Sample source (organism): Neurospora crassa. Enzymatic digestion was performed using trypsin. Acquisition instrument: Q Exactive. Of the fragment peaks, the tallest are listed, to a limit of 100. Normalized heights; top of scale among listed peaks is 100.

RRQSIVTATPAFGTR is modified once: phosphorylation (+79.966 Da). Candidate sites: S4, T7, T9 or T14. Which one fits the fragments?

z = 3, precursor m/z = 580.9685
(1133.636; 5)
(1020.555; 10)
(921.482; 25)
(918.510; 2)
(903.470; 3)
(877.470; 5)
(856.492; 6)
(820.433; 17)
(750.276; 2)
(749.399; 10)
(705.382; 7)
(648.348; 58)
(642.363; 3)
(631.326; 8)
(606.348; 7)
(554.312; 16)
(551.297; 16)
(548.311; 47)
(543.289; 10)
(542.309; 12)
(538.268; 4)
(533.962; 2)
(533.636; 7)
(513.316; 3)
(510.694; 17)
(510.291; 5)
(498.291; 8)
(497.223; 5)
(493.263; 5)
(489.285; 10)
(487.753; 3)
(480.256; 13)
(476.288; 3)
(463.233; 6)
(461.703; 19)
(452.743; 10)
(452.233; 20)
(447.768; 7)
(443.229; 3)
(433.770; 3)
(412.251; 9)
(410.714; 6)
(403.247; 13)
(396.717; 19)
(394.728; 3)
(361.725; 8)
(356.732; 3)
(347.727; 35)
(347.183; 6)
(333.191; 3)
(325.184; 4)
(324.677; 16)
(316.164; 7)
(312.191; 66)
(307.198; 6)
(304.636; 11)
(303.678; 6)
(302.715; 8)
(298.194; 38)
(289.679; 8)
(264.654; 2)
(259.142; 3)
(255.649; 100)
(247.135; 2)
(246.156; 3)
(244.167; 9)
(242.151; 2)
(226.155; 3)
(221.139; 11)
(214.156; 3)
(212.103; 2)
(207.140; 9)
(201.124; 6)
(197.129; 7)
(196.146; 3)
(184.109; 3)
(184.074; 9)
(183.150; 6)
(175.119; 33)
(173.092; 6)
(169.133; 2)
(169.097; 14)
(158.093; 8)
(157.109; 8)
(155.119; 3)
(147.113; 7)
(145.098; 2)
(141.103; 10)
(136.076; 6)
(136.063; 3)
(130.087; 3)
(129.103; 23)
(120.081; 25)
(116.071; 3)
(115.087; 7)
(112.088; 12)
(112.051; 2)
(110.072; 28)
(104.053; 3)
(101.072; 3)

S4 is the site: RRQS[Phospho]IVTATPAFGTR. Judged by b4++ at 304.636, y10 at 1020.555 and y11 at 1133.636, the fit is to S4 and not to T7. b4++ at 304.636, b6 at 820.433 and b7 at 921.482: consistent with S4, not with T9. S4 fits y6 at 648.348, b6 at 820.433 and b7 at 921.482; the alternative, T14, fails to.

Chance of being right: 0.99
Fragment annotation:
| m/z | ion |
|---|---|
| 101.07 | immonium Q |
| 112.09 | immonium R-NH3 |
| 120.08 | immonium F |
| 141.10 | internal-PA-CO |
| 145.10 | internal-TA-CO |
| 157.11 | b2++ |
| 158.09 | y1-NH3 |
| 169.10 | internal-PA |
| 173.09 | internal-TA |
| 175.12 | y1 |
| 201.12 | internal-VT |
| 221.14 | b3++ |
| 255.65 | b4-H3PO4++ |
| 259.14 | y2-NH3 |
| 304.64 | b4++ |
| 312.19 | b5-H3PO4++ |
| 316.16 | y3-NH3 |
| 324.68 | y6++ |
| 333.19 | y3 |
| 361.73 | b6-H3PO4++ |
| 410.71 | b6++ |
| 412.25 | b7-H3PO4++ |
| 447.77 | b8-H3PO4++ |
| 452.23 | b7-H2O++ |
| 463.23 | y4-NH3 |
| 480.26 | y4 |
| 487.75 | b8-H2O++ |
| 498.29 | b9-H3PO4++ |
| 510.29 | b4-H3PO4 |
| 538.27 | b9-H2O++ |
| 548.31 | parent-H3PO4+++ |
| 551.30 | y5 |
| 631.33 | b11++ |
| 648.35 | y6 |
| 749.40 | y7 |
| 820.43 | b6 |
| 903.47 | b7-H2O |
| 921.48 | b7 |
| 1020.56 | y10 |
| 1133.64 | y11 |